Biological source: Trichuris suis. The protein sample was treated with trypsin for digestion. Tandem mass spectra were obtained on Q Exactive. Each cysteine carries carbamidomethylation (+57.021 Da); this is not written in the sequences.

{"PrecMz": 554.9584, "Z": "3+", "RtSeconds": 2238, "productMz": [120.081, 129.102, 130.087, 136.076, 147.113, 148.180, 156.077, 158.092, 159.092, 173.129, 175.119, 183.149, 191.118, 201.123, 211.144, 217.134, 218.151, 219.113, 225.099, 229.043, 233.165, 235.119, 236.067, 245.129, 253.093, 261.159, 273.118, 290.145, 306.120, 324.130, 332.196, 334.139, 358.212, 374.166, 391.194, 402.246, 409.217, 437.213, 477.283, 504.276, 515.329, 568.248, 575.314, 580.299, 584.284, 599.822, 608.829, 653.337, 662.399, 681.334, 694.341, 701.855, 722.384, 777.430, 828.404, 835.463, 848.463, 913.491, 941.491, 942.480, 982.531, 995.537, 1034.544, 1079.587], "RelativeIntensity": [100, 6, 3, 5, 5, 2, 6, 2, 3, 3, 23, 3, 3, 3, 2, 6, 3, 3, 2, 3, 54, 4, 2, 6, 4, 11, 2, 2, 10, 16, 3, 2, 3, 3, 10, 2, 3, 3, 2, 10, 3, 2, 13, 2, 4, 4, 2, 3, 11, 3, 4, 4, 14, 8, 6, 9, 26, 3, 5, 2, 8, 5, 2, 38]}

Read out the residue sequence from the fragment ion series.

Neutral precursor mass: 1661.853 Da, from m/z 554.9584 at charge 3+.

Here is the y series, read from the C-terminus and starting from water plus a proton (19.018):
y1 175.119: +156.101 = R
y2 290.145: +115.026 = D
y3 391.194: +101.049 = T
y4 504.276: +113.082 = L/I
y5 575.314: +71.038 = A
y6 722.384: +147.070 = F
y7 835.463: +113.079 = L/I
y8 982.531: +147.068 = F
y9 1079.587: +97.056 = P
The whole peptide (MH+) lies 583.27 above the last y ion, matching a gap of unknown composition

Take a proton (1.007) as the start and read the b series from the N-terminus:
b2 261.159: +260.152 = perhaps F + L/I (order unknown)
b3 332.196: +71.037 = A
b5 584.284: +252.088 = perhaps D + H (order unknown)
b6 681.334: +97.050 = P
b7 828.404: +147.070 = F
b8 941.491: +113.087 = L/I

These singly charged ions give only part of the sequence: [gap 260.152]A[gap 252.088]PFLFALTDR. L = Leu or Ile.

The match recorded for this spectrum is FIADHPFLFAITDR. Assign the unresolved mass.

FI weighs 260.152, for the gap of 260.152.
DH weighs 252.086, for the gap of 252.088.
Peptide mass: 1661.857 Da (calculated).

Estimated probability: 99%
Peak annotations:
mz,ion
120.081,imm. F
158.092,y1-NH3
175.119,y1
191.118,int(FA-CO)
217.134,int(PF-CO)
219.113,int(FA)
225.099,int(DH-CO)
233.165,a2
235.119,int(HP)
245.129,int(PF)
253.093,int(DH)
261.159,b2
273.118,y2-NH3
290.145,y2
324.130,int(ADH)
332.196,b3
358.212,int(PFL)
374.166,y3-NH3
391.194,y3
437.213,int(IADH)
504.276,y4
575.314,y5
580.299,b10++
584.284,b5
599.822,y10-H2O++
608.829,y10++
653.337,a6
681.334,b6
701.855,y12++
722.384,y6
828.404,b7
835.463,y7
913.491,a8
941.491,b8
982.531,y8
1079.587,y9